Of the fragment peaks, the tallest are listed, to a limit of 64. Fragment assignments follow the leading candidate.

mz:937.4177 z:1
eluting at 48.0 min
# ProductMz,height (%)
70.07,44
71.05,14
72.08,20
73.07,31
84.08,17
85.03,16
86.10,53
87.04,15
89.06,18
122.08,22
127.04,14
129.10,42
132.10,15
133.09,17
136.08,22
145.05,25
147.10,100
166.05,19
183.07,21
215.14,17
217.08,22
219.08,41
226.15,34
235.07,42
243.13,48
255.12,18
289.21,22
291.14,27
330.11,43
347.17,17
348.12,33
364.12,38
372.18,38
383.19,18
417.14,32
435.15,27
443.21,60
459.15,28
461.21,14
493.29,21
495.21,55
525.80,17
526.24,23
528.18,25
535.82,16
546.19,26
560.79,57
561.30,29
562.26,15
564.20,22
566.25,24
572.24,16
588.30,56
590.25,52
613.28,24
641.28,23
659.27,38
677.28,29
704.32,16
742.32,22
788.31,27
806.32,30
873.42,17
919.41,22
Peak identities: Imm-L/I at 86.10; y1 at 132.10; a2 at 215.14; b2 at 243.13; internal EAM[Oxidation] at 348.12; internal M[Oxidation]SE at 364.12; b3 at 372.18; internal EAM[Oxidation]S at 435.15; b4 at 443.21; y4 at 495.21; a5 at 562.26; y5 at 566.25; b5-H2O at 572.24; b5 at 590.25; b6-CH4SO at 613.28; b6-H2O at 659.27; b6 at 677.28; b7-H2O at 788.31; b7 at 806.32; prec-CH4SO at 873.42; prec-H2O at 919.41
Suggested sequence: LEEAM[Oxidation]SEL (confidence 99%)
Molecular formula: C38H64N8O17S; Calculated mass: 936.4110 Da; Mass error: -0.6 ppm; Backbone bonds with an ion: 6 of 7; Taxon: Homo sapiens; Measured neutral mass: 936.410 Da

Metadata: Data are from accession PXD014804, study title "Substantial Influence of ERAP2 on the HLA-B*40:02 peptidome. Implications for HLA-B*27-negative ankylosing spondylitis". Sample source (organism): Homo sapiens. The sample: strain: HMy2.C1R transfected with HLA-B*40:02; material: B lymphoblastoid cells; extract: HLA class I-bound peptides (W6/32 immunoaffinity, acid elution). Digestion protocol: none (no protease). These are HCD spectra acquired on Q Exactive.